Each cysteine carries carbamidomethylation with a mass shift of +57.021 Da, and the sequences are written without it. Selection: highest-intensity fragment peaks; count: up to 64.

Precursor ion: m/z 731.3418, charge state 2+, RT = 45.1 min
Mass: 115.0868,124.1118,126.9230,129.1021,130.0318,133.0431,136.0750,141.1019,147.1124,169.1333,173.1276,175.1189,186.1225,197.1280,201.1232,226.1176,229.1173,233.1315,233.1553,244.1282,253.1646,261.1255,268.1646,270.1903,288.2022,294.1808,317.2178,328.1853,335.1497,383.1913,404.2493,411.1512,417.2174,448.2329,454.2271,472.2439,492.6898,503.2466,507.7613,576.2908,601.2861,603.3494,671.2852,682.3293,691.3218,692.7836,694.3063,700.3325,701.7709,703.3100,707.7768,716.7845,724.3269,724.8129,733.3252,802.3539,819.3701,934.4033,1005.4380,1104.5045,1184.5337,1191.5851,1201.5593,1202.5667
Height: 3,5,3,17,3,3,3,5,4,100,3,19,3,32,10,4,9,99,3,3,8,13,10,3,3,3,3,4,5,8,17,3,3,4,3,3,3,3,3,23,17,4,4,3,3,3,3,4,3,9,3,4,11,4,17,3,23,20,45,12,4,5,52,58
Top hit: M[Oxidation]LPVADQDQCIR (confident, 99%)
Modifications: oxidation on M1; Formula: C59H100N18O21S2; Protein match: Haptoglobin (HP, P00738); Organism: Homo sapiens; Measured neutral mass: 1460.669 Da; Termini: one end was not made by the enzyme
Fragment assignments: 233.13 a2; 1202.57 y10 isotope; 1201.56 y10; 1005.44 y8; 197.13 b2-CH4SO; 819.37 y6; 576.29 y4; 934.40 y7; 175.12 y1; 601.29 y10^2; 261.13 b2; 1104.50 y9; 268.16 internal PVA; 383.19 internal PVAD; 448.23 y3; 1184.53 y10-NH3; 270.19 y2-H2O; 691.32 y5; 294.18 b3-CH4SO; 288.20 y2; 802.35 y6-NH3; 133.04 imm C(cam)

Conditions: The study's record names Mycobacterium tuberculosis and Homo sapiens. The sample: extract: FASP tryptic digest. Digestion protease: trypsin. The instrument was Q Exactive, and the fragmentation method was HCD.